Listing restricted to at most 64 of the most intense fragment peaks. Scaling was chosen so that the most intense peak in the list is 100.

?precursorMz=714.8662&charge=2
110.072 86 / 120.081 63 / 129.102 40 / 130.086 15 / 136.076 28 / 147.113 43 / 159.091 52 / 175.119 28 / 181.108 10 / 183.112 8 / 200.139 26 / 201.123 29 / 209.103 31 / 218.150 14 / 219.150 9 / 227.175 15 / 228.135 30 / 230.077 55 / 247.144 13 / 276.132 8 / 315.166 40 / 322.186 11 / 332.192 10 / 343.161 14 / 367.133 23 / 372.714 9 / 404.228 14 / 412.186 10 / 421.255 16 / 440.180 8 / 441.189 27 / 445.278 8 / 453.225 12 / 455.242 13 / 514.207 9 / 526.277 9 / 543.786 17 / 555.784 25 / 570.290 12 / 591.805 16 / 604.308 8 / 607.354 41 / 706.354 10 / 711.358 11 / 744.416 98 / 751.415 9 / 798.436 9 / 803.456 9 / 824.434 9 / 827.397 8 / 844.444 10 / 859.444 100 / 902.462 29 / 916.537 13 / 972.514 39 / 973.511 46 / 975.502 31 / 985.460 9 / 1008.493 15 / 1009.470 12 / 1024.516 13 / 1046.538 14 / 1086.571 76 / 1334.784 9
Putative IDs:
* GGDINIDHSVVFR - 99%
Elemental formula: C62H97N19O20 | Calculated mass: 1427.7157 Da | Explained intensity: 56% | Cleavages seen: 9 of 12 | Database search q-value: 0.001 | Precursor neutral mass: 1427.718 Da | Cleavage: one end was not made by the enzyme
Ion assignments: 110.072 imm. H, 120.081 imm. F, 175.119 y1+, 200.139 internal-IN-CO, 219.150 internal-VF-CO, 228.135 internal-IN, 230.077 b3+, 247.144 internal-VF, 315.166 a4+, 322.186 y2+, 343.161 b4+, 372.714 y6++, 404.228 y3-NH3+, 421.255 y3+, 440.180 b5-NH3+, 543.786 y9++, 570.290 b6+, 607.354 y5+, 706.354 precursor-NH3++, 744.416 y6+, 859.444 y7+, 972.514 y8+, 973.511 y8+ 13C, 1086.571 y9+

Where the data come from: Sample source (organism): Bacillus amyloliquefaciens. The sample: strain: Ba168 (CGMCC 6462); material: culture supernatant proteins; medium: inorganic nitrogen medium (glucose, ammonium sulfate); time: 72 h; extract: ammonium sulfate precipitate, tryptic digest. The sample was digested using trypsin. Instrument | Q Exactive.